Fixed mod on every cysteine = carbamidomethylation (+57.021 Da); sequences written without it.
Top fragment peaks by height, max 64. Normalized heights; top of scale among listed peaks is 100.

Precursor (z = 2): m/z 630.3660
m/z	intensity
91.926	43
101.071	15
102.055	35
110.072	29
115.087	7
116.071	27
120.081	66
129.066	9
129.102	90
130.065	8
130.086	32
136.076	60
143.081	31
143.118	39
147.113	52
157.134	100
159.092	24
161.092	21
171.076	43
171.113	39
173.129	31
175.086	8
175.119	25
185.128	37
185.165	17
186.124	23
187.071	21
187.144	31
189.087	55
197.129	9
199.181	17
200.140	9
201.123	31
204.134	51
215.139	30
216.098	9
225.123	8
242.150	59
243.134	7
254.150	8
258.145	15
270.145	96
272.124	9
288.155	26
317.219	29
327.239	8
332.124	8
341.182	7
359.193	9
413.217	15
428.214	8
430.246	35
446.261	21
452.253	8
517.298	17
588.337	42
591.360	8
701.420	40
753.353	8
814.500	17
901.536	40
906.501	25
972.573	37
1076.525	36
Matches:
* STVASLLAAEIGK [99%]
Molecular formula: C55H98N14O19
Share of listed intensity explained: 45%
Bonds covered: 11 of 12
From protein: Thymidylate kinase (tmk, B5Y7S6)
Precursor neutral mass: 1258.717 Da
Marked peaks: 147.113 (y1), 204.134 (y2), 317.219 (y3), 446.261 (y4), 517.298 (y5), 588.337 (y6), 701.420 (y7), 814.500 (y8), 901.536 (y9), 972.573 (y10), 189.087 (b2), 288.155 (b3), 359.193 (b4), 129.102 (y1-H2O), 130.086 (y1-NH3), 186.124 (y2-H2O), 171.076 (b2-H2O), 270.145 (b3-H2O), 341.182 (b4-H2O), 428.214 (b5-H2O), 161.092 (a2), 258.145 (int VAS), 272.124 (int AAE), 102.055 (immonium E)

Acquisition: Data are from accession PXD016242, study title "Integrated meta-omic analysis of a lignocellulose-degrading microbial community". Recorded for this sample: organism: SEM1b microbial consortium (Ruminiclostridium thermocellum, Coprothermobacter proteolyticus, Methanothermobacter thermautotrophicus and others); material: cells from culture; medium: spruce cellulose medium; time: 13 h. enzyme=trypsin. Note that the data were acquired on Q Exactive with HCD fragmentation.